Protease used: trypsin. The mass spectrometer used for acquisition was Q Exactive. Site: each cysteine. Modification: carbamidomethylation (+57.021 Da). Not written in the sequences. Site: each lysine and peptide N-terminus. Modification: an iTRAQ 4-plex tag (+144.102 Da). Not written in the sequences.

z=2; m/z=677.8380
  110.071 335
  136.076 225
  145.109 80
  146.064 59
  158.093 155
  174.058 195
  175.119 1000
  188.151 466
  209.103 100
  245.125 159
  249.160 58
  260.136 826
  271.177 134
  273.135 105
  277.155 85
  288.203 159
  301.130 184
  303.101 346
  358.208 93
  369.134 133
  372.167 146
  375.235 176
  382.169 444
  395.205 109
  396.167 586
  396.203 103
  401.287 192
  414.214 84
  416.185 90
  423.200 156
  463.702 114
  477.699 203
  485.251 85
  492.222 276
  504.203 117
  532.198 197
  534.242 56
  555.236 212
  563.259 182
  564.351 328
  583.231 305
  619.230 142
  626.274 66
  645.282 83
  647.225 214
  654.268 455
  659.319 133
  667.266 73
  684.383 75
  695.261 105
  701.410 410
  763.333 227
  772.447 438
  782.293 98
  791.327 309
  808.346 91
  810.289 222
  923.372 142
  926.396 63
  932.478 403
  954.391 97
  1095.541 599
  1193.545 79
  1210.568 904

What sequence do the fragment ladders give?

Precursor record: m/z 677.8380 | charge 2+ | neutral mass 1353.661 Da.

y ladder from the C-terminus, baseline water + proton = 19.018:
y1 175.119: +156.101 = R
y2 288.203: +113.084 = L/I
y3 401.287: +113.084 = L/I
y4 564.351: +163.064 = Y
y5 701.410: +137.059 = H
y6 772.447: +71.037 = A
y7 932.478: +160.031 = C(+57.02)
y8 1095.541: +163.063 = Y
Remaining mass between the last y ion and MH+: 259.13 = D with the terminal +144.10

Starting from a proton (1.007), the b series reads from the N-terminus:
b1 260.136: +259.129 = D with the terminal +144.10
b2 423.200: +163.064 = Y
b3 583.231: +160.031 = C(+57.02)
b4 654.268: +71.037 = A
b5 791.327: +137.059 = H
b6 954.391: +163.064 = Y
MH+ - H2O - last b ion: 382.27 = residues left unassigned

matched_peptide = DYCAHYLIR; calculated_mass = 1353.662 Da. The ladders do not distinguish L from I.

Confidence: confident, 99%
Annotated peaks:
110.071  imm(H)
136.076  imm(Y)
145.109  whole tag
158.093  y1-NH3+
175.119  y1+
209.103  internal-AH
249.160  internal-YL-CO
260.136  b1+
271.177  y2-NH3+
273.135  internal-HY-CO
277.155  internal-YL
288.203  y2+
301.130  internal-HY
369.134  internal-CAH
372.167  internal-AHY
395.205  a2+
396.167  b5++
401.287  y3+
414.214  internal-HYL
423.200  b2+
477.699  b6++
485.251  internal-AHYL
532.198  internal-YCAH
534.242  b7++
555.236  a3+
564.351  y4+
583.231  b3+
626.274  a4+
654.268  b4+
684.383  y5-NH3+
701.410  y5+
763.333  a5+
772.447  y6+
791.327  b5+
926.396  a6+
932.478  y7+
954.391  b6+
1095.541  y8+